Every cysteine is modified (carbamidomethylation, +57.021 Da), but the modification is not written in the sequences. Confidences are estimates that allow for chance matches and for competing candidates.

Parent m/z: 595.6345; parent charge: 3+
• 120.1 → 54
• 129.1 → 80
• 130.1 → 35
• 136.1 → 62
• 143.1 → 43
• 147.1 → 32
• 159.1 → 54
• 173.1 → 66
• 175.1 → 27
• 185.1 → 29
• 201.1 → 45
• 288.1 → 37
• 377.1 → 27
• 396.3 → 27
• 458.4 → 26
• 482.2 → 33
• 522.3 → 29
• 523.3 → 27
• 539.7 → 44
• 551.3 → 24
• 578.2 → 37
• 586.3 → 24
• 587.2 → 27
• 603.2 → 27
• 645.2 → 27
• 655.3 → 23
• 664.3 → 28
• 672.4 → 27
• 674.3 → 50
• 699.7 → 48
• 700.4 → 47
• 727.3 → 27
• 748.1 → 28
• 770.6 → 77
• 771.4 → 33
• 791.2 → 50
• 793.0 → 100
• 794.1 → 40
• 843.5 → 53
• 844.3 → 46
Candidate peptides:
* VTWAEFEKDQEKFK 99%
Modifications: none | Precursor error: +2.0 ppm | Bond coverage: 7 of 13 | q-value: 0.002 | Order taken from the database: F6-Q10, E11-F13
Peaks accounted for: 120.1 [imm F], 129.1 [y1-H2O], 147.1 [y1], 159.1 [imm W], 173.1 [a2], 201.1 [b2], 458.4 [b4], 551.3 [y4], 587.2 [b5], 655.3 [y10-H2O++], 664.3 [y10++], 699.7 [y11++], 793.0 [y12++], 843.5 [y13++]

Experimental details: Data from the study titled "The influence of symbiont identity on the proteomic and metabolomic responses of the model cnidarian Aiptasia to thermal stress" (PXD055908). This sample is of Exaiptasia diaphana origin. Recorded for this sample: material: host tissue fraction (symbionts removed). Digestion was done with trypsin. For these measurements the instrument was Orbitrap Fusion Lumos and fragmentation was done by HCD. Fragments were measured at unit resolution, so match them within 0.5 m/z.